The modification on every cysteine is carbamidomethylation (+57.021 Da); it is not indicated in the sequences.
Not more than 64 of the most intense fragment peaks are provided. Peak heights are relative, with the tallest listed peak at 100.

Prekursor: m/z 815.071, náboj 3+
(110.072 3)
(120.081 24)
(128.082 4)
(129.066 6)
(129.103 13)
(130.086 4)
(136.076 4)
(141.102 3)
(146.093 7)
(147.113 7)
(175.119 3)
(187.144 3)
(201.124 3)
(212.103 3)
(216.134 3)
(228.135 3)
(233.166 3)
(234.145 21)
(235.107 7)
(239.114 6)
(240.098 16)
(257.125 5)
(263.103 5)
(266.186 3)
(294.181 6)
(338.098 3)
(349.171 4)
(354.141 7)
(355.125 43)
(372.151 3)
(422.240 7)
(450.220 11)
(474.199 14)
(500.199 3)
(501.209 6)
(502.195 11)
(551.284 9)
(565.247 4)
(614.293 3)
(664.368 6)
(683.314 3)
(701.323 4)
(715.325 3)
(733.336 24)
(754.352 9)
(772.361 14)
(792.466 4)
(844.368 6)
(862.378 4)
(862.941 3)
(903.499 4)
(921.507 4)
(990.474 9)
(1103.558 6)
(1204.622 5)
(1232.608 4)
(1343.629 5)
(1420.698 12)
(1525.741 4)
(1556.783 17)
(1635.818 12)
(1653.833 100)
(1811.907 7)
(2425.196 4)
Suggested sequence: QQDFISAPPVQEIKEPADTDSK (almost certain, 99%)
Chemical formula: C106H167N27O39
Theoretical neutral mass: 2442.1914 Da
Explained intensity: 81%
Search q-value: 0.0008
Peak identities:
(110.072 3) ?
(120.081 24) imm. F
(128.082 4) ?
(129.066 6) ?
(129.103 13) y_1-H2O
(130.086 4) y_1-NH3
(136.076 4) ?
(141.102 3) ?
(146.093 7) ?
(147.113 7) y_1
(175.119 3) ?
(187.144 3) ?
(201.124 3) int. IS
(212.103 3) ?
(216.134 3) y_2-H2O
(228.135 3) int. VQ
(233.166 3) ?
(234.145 21) y_2
(235.107 7) int. DF-CO
(239.114 6) b_2-H2O
(240.098 16) b_2-NH3
(257.125 5) b_2
(263.103 5) int. DF
(266.186 3) ?
(294.181 6) int. PPV
(338.098 3) ?
(349.171 4) y_3
(354.141 7) b_3-H2O
(355.125 43) b_3-NH3
(372.151 3) b_3
(422.240 7) int. PPVQ
(450.220 11) y_4
(474.199 14) ?
(500.199 3) int. PADTD
(501.209 6) b_4-H2O
(502.195 11) b_4-NH3
(551.284 9) int. PPVQE
(565.247 4) y_5
(614.293 3) b_5-H2O
(664.368 6) int. PPVQEI
(683.314 3) ?
(701.323 4) b_6-H2O
(715.325 3) y_7-H2O
(733.336 24) y_7
(754.352 9) ?
(772.361 14) b_7-H2O
(792.466 4) ?
(844.368 6) y_8-H2O
(862.378 4) y_8
(862.941 3) y_16(2+)
(903.499 4) ?
(921.507 4) ?
(990.474 9) y_9
(1103.558 6) y_10
(1204.622 5) ?
(1232.608 4) y_11
(1343.629 5) y_12-NH3
(1420.698 12) ?
(1525.741 4) ?
(1556.783 17) y_14
(1635.818 12) y_15-H2O
(1653.833 100) y_15
(1811.907 7) y_17
(2425.196 4) ?

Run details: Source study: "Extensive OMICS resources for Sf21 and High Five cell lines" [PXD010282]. Organisms in this study: Spodoptera frugiperda and Trichoplusia ni. Sample conditions: strain: Sf21; material: cells; extract: tryptic peptides, high pH reversed-phase prefractionated; method: MaxQuant Andromeda peak list, HCD FTMS. The peptides result from digestion with trypsin. The peak lists were processed by MaxQuant, which moves fragments of known charge to their 1+ m/z.